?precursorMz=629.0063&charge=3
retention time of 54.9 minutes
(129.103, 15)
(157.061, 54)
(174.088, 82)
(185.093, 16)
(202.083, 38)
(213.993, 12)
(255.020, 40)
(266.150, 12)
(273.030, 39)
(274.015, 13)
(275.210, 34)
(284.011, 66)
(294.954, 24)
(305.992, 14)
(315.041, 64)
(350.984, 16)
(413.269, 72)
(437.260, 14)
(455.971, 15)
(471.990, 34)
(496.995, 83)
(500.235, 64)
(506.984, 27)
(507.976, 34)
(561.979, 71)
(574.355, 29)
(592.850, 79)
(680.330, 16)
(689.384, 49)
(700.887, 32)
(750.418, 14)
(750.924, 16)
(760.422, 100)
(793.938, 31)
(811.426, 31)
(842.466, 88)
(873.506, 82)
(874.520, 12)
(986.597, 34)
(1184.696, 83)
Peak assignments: 275.210: y2, 574.355: y5, 689.384: y6, 760.422: y7, 873.506: y8, 437.260: y8++, 986.597: y9, 1184.696: y11, 592.850: y11++, 700.887: y13++, 750.418: y14++, 793.938: y15++, 842.466: y16++, 561.979: y16+++, 202.083: b2, 129.103: y1-H2O, 174.088: a2, 185.093: int SP, 500.235: int PSVTD, 750.924: y14++ 13C
Top hit: NSPSVTDPTLIADALDKK 0.99
PTMs: none; Elemental formula: C81H137N21O30; Monoisotopic mass: 1883.9840 Da; Mass error: +6.9 ppm; Explained intensity: 59%; Bonds covered: 11 of 17; Protein: Platelet-derived growth factor D (PDGFD, Q9GZP0); Residues: 196-213; Organism: Homo sapiens; Observed mass: 1883.997 Da; Order not fixed by the main ion series: N1-S2, T6-D7, P8-T9, A14-D16

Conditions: Organism of origin: Homo sapiens. The fragments were produced by HCD.